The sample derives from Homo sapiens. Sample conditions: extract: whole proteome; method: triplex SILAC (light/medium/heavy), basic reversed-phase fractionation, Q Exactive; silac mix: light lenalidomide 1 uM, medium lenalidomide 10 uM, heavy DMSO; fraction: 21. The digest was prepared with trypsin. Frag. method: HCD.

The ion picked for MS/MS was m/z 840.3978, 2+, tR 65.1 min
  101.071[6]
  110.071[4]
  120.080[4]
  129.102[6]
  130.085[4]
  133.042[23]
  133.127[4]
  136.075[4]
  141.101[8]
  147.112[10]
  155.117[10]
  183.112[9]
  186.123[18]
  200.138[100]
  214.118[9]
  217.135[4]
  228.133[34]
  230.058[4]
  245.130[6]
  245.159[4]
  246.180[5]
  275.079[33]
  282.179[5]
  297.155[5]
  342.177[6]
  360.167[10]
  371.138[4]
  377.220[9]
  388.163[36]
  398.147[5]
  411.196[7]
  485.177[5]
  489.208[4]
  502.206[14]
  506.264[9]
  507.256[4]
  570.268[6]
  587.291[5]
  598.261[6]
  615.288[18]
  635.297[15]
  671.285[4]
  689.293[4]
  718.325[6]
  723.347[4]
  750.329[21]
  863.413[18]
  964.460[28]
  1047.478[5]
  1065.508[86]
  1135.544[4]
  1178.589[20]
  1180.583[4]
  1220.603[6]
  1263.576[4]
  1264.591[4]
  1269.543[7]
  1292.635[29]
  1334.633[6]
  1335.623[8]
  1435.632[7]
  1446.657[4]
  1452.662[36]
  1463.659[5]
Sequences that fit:
1. NIC[Carbamidomethyl]NITTLDEEMVK, probability 0.99
PTMs: carbamidomethylation on C3
Mass error: -5.7 ppm
Bond coverage: 12 of 13
Protein's organism: Homo sapiens
Precursor neutral mass: 1678.781 Da
Residues the ladder does not order: N1-I2
Ions assigned: 129.102 y1-H2O, 130.085 y1-NH3, 133.042 C(cam) immonium, 147.112 y1, 200.138 a2, 228.133 b2, 246.180 y2, 275.079 internal C[Carbamidomethyl]N, 360.167 a3, 371.138 b3-NH3, 377.220 y3, 388.163 b3, 485.177 b4-NH3, 489.208 internal C[Carbamidomethyl]NIT, 502.206 b4, 506.264 y4, 587.291 a5, 598.261 b5-NH3, 615.288 b5, 635.297 y5, 718.325 y12-NH3++, 750.329 y6, 863.413 y7, 964.460 y8, 1065.508 y9, 1178.589 y10, 1292.635 y11, 1435.632 y12-NH3, 1452.662 y12